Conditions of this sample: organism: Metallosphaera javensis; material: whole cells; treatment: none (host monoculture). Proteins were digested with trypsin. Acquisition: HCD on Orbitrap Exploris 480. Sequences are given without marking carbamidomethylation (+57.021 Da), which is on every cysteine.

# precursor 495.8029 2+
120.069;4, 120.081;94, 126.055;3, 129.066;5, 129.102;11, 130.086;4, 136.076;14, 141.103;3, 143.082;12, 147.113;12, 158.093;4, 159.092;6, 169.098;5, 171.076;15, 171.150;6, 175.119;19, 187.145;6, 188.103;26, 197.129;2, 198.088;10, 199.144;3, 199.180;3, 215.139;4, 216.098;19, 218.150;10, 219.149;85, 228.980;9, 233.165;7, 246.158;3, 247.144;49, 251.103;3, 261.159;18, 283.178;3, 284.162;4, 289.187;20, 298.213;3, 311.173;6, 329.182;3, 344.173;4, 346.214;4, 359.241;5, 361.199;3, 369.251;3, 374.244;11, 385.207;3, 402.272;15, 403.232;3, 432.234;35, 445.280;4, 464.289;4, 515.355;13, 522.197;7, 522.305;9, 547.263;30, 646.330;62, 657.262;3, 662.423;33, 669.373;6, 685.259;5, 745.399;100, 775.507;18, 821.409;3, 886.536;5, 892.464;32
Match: NTLFLIAAK, secure, 99%
Elemental formula: C47H79N11O12; Mass error: +0.3 ppm; Explained intensity: 33%; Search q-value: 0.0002; Neutral mass: 989.591 Da; Order not shown by the fragments: N1-T2
Fragment assignments:
- Imm-F, 120.081
- y1-18, 129.102
- y1-17, 130.086
- y1, 147.113
- a2, 188.103
- b2-18, 198.088
- b2, 216.098
- y2, 218.150
- y3, 289.187
- internal-LIA, 298.213
- b3-18, 311.173
- b3, 329.182
- internal-LIAA, 369.251
- internal-LFL, 374.244
- y4, 402.272
- y5, 515.355
- y6, 662.423
- y7, 775.507
Another precursor seems to contribute: VFVVDAWR (2+, m/z 496.27): y1 175.119, b2 247.144, b3 346.214, y2 361.199, y3 432.234, b4 445.280, y4 547.263, y5 646.330, y6 745.399, y7 892.464